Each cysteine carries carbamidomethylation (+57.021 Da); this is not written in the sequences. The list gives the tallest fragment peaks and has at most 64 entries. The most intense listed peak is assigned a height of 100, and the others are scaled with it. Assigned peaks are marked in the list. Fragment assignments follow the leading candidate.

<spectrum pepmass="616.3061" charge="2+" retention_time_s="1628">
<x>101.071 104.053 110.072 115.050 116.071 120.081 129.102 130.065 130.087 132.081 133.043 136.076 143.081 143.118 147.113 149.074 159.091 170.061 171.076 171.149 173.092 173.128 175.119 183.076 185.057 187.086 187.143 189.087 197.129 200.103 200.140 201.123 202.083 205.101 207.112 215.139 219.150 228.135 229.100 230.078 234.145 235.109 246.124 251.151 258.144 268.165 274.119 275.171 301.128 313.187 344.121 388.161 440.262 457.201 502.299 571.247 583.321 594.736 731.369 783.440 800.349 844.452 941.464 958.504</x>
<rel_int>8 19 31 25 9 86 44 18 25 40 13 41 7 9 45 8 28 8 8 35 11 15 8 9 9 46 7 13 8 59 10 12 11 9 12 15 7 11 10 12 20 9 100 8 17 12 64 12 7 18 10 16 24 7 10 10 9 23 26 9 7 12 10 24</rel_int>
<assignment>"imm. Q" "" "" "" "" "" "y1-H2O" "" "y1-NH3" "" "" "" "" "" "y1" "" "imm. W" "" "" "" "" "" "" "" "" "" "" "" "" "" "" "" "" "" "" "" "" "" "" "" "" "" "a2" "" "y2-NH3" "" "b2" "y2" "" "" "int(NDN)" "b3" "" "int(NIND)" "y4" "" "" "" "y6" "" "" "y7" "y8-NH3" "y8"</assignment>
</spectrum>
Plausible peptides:
1. SWNINDNIQK 0.99
Monoisotopic mass: 1230.5993 Da; Share of listed intensity explained: 36%; Bonds covered: 6 of 9; Protein: Coagulation factor VIII (LOC106604360, A0ABM3ES80); Protein positions: 594-603; Protein's organism: Salmo salar; Observed mass: 1230.598 Da; Stretches of unproven order: S1-W2, N5-D6, N7-I8

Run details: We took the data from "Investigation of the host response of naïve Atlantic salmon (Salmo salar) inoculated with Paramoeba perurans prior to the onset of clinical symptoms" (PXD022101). The specimen is from Salmo salar. Sample details: material: blood serum. The protease used was trypsin. Run on Q Exactive, fragmented with HCD.